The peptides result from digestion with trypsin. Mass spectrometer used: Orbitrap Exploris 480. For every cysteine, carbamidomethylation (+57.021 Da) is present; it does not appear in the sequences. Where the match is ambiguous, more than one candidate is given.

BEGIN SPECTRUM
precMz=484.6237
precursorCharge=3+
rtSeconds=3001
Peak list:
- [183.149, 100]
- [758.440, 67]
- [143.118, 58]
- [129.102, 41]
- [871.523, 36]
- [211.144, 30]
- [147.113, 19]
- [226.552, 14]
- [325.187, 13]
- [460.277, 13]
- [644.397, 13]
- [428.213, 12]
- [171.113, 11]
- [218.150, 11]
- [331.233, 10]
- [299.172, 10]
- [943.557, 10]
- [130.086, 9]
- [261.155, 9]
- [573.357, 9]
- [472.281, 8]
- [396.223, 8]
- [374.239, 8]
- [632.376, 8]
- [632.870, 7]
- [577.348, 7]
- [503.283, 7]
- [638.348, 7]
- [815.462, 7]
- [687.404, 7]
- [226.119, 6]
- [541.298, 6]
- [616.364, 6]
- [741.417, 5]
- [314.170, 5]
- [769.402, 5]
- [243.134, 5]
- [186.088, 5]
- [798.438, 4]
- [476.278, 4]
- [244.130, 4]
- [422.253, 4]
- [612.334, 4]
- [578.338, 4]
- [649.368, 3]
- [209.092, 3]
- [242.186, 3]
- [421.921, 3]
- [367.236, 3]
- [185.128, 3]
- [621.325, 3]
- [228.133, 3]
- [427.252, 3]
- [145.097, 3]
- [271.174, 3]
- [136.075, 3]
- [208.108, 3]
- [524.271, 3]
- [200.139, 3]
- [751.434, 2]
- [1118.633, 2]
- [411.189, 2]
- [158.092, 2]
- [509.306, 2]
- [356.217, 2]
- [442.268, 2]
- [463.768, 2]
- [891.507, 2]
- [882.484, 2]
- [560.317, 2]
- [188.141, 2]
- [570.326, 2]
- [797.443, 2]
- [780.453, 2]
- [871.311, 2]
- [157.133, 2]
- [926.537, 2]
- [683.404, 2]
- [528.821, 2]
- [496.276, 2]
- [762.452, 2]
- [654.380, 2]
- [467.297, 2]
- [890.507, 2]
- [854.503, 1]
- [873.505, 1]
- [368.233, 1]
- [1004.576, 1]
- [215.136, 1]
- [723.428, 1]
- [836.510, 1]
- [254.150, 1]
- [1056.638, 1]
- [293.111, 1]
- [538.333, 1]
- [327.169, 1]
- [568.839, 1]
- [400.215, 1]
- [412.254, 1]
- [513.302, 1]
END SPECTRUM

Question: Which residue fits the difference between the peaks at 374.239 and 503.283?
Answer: A difference of 129.044 is observed; it matches glutamate (E), residue mass 129.043.

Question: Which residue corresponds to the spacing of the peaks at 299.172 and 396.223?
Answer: Taking the difference yields 97.051, in agreement with proline (P), residue mass 97.053.

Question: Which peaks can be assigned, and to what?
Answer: y1 +K = 147.113, y2 +N = 261.155, y3 +L = 374.239, y4 +E = 503.283, y5 +L = 616.364, y6 +A = 687.404, y7 +Q = 815.462, y8 +K = 943.557, y8^2 = 472.281, y9 +I = 1056.638, y9^2 = 528.821, y10^2 +P = 577.348, b2 +GI = 171.113, b3 +Q = 299.172, b4 +P = 396.223, b5 +I = 509.306, y1-H2O = 129.102, y1-NH3 = 130.086, y2-NH3 = 244.130, y7-H2O = 797.443, y7-NH3 = 798.438, y8-NH3 = 926.537, y8-NH3^2 = 463.768, y10-NH3^2 = 568.839, y11-H2O^2 = 632.376, y11-NH3^2 = 632.870, a2 = 143.118, a3 = 271.174, int(ALE) = 314.170, int(LEL) = 356.217, int(ALEL) = 427.252, int(QPIK) = 467.297, int(PIKQA) = 538.333

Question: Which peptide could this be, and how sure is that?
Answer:
- GIQPIKQALELNK (confidence 0.99)

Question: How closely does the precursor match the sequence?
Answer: With a calculated m/z of 484.6242, the error comes to -1.0 ppm.